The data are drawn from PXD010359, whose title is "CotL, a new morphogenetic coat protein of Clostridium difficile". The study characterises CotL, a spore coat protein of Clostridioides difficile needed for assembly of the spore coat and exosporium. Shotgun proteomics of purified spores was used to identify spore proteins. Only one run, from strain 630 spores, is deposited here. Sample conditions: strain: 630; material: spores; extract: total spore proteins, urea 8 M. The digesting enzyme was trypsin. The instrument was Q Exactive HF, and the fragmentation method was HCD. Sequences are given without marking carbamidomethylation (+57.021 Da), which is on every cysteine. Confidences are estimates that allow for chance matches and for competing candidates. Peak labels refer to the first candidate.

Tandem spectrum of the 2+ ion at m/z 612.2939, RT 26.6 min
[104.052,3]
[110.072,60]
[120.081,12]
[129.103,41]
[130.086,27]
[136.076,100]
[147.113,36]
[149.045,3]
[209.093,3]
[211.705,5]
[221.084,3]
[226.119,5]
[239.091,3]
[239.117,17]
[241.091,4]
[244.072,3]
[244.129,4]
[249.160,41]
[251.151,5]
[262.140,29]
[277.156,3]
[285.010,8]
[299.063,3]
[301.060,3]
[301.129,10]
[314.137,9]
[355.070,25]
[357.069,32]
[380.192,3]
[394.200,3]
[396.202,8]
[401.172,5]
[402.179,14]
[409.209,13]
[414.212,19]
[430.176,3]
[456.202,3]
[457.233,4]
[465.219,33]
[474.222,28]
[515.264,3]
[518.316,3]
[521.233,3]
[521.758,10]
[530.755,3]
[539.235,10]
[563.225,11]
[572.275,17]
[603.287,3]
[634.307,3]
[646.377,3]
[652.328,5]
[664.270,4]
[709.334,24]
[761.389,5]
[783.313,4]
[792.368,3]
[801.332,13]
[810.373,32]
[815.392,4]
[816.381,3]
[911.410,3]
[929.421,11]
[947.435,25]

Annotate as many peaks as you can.
y1+ 147.113 | y2+ 262.140 | y3+ 409.209 | y4+ 572.275 | y5+ 709.334 | y6+ 810.373 | y7+ 947.435 | y7++ 474.222 | y8++ 530.755 | b2+ 277.156 | b3+ 414.212 | b4+ 515.264 | b5+ 652.328 | b6+ 815.392 | b8++ 539.235 | y1-H2O+ 129.103 | y1-NH3+ 130.086 | y2-H2O+ 244.129 | y6-H2O+ 792.368 | y7-H2O+ 929.421 | y7-H2O++ 465.219 | y8-H2O++ 521.758 | b3-H2O+ 396.202 | b5-H2O+ 634.307 | a2+ 249.160 | prec-H2O++ 603.287 | int LH 251.151 | int HY 301.129 | int THY 402.179 | int HYFD 563.225 | immonium H 110.072 | immonium F 120.081 | immonium Y 136.076

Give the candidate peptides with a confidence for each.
{"YLHTHYFDK": "99%"}